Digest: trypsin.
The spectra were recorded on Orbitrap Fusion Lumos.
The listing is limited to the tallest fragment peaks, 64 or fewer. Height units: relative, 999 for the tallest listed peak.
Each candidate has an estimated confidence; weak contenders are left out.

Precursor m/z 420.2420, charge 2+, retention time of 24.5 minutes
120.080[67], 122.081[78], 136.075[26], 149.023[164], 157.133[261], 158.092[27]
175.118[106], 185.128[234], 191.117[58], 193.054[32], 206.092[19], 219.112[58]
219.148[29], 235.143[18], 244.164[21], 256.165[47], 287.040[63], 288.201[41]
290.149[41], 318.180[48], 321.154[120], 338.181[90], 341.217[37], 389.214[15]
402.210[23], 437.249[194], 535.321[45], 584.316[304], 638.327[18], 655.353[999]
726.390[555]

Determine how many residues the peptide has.
Length: 7 residues.

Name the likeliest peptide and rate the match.
LAAFVYR
ID confidence: high

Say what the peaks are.
120.080	F immonium
136.075	Y immonium
157.133	a2
158.092	y1-NH3
175.118	y1
185.128	b2
191.117	int AF-CO
219.112	int AF
256.165	b3
290.149	int AAF
318.180	int AFV
321.154	y2-NH3
338.181	y2
389.214	int AAFV
437.249	y3
584.316	y4
638.327	y5-NH3
655.353	y5
726.390	y6